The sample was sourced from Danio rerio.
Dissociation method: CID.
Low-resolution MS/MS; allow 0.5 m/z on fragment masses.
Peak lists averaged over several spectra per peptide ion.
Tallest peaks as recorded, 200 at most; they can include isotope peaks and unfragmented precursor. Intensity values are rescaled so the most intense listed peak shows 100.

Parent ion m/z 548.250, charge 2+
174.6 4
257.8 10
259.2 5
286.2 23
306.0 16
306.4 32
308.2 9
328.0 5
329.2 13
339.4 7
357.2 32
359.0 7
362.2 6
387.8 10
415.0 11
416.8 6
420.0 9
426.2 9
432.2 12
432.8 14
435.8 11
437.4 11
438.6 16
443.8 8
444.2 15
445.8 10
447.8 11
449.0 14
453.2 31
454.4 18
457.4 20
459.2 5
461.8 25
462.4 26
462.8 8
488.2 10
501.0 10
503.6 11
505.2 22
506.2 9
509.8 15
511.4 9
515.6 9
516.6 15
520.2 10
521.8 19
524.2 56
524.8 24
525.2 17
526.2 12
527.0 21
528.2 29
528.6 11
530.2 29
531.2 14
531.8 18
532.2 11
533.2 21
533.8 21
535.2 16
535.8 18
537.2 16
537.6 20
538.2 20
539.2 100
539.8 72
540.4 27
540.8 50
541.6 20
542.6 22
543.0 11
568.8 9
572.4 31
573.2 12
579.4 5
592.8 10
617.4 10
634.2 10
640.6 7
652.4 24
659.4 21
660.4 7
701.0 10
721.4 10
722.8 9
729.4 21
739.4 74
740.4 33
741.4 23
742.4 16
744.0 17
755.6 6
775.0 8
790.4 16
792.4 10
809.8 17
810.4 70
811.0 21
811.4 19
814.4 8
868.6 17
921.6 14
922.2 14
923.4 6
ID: GDIASQSMMR (confidence 99%)
Modifications: none; Molecular formula: C42H74N14O16S2; Backbone bonds with an ion: 6 of 9
Assigned peaks: b3 (286.2) | y2 (306.4) | b4 (357.2) | y3 (437.4) | b5 (444.2) | y4 (524.2) | precursor-H2O++ (539.2) | b6 (572.4) | y5 (652.4) | b7 (659.4) | b7 iso1 (660.4) | y6-H2O (721.4) | y6 (739.4) | y6 iso1 (740.4) | b8 (790.4) | y7-H2O (792.4) | y7 (810.4)